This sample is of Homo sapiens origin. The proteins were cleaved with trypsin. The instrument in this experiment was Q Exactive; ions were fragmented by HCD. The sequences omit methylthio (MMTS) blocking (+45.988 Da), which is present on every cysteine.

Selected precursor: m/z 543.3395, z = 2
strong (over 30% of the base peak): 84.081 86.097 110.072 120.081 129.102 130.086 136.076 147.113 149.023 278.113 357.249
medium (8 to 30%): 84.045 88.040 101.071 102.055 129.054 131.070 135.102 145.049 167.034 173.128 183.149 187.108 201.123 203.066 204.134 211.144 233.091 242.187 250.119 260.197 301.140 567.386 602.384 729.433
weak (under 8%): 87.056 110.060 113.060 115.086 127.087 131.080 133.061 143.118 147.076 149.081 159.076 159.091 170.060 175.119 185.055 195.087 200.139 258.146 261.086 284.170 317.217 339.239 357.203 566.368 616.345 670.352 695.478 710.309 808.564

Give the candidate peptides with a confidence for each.
YNLKPIPLK (99%)

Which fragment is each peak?
immonium Y at 136.076, immonium L/I at 86.097, y1-H2O at 129.102, immonium K-NH3 at 84.081, y1 at 147.113, y3 at 357.249, b2 at 278.113, y1-NH3 at 130.086, y5 at 567.386, int. PI-CO at 183.149, int. PI at 211.144, b6 at 729.433, y2 at 260.197, y2-H2O at 242.187, a2 at 250.119, b2-NH3 at 261.086, immonium N at 87.056, y3-H2O at 339.239, y6 at 695.478, b5 at 616.345, y7 at 808.564

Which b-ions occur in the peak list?
b2, b5 and b6.